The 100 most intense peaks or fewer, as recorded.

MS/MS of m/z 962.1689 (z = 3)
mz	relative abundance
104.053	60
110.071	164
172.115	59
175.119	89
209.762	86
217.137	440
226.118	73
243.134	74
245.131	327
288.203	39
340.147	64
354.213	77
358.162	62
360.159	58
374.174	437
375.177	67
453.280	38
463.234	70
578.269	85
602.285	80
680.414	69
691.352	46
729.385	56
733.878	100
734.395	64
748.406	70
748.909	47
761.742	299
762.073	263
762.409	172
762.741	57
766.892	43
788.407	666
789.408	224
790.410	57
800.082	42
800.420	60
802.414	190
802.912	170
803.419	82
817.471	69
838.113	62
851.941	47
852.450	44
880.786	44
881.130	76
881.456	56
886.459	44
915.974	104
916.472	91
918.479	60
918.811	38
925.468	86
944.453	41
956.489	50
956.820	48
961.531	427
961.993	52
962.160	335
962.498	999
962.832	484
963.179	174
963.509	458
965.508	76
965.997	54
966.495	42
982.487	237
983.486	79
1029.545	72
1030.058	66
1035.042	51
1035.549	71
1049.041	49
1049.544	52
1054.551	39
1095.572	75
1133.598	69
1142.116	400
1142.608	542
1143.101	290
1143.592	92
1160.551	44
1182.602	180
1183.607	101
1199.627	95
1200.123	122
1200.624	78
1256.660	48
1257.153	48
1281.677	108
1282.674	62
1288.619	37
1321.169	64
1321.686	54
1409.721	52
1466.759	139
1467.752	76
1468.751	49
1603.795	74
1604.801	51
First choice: MLEIDPQKVNIHGGAVSLGHPIGMSGAR
Estimated confidence: almost certain
Modified residues: none; Formula: C124H206N38O37S2; Matched intensity: 72%; Backbone bonds with an ion: 20 of 27; Source protein: Acetyl-CoA acetyltransferase, mitochondrial (Acat1, Q8QZT1); Observed mass: 2883.485 Da; Stretches of unproven order: M1-L2, P6-Q7, N10-I11, G23-A27
Interpreted peaks: 962.498: precursor+++ iso1; 788.407: y8+; 1142.608: y23++ iso1; 962.832: precursor+++ iso2; 217.137: a2+; 374.174: b3+; 1142.116: y23++; 962.160: precursor+++; 245.131: b2+; 1143.101: y23++ iso2; 982.487: y10+; 789.408: y8+ iso1; 802.414: b15++; 1182.602: y12+; 802.912: b15++ iso1; 110.071: imm(H); 1466.759: y16+; 1200.123: y24++ iso1; 1281.677: b11+; 915.974: y19++; 1183.607: y12+ iso1; 733.878: y16++; 1199.627: y24++; 916.472: y19++ iso1; 175.119: y1+; 925.468: y9+; 578.269: y6+; 803.419: b15++ iso2; 602.285: b5+; 983.486: y10+ iso1; 1200.624: y24++ iso2; 354.213: internal PQK; 965.508: y20++; 1467.752: y16+ iso1; 1095.572: y11+; 1603.795: b15+; 243.134: internal LE; 226.118: internal PQ; 1029.545: y21++; 463.234: y9++; 1133.598: y23-NH3++; 375.177: b3+ iso1; 340.147: internal EID-H2O; 1282.674: b11+ iso1; 358.162: internal EID; 104.053: imm(M); 790.410: y8+ iso2; 729.385: b13-H2O++; 1409.721: y15+; 1049.544: b20++ iso1; 1604.801: b15+ iso1; 956.489: precursor-NH3+++; 1049.041: b20++; 1468.751: y16+ iso2; 956.820: precursor-NH3+++ iso1; 851.941: b16++; 691.352: y7+; 880.786: y26+++; 886.459: b17-H2O++; 852.450: b16++ iso1; 766.892: b14++; 1054.551: b9+; 453.280: internal PQKV

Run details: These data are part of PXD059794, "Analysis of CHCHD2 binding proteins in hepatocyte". The biological material was derived from Mus musculus. Recorded for this sample: material: primary hepatocytes; genotype: overexpression of human CHCHD2 (adenovirus); extract: co-immunoprecipitation eluate. Proteolysis was carried out with trypsin. Run on Q Exactive HF.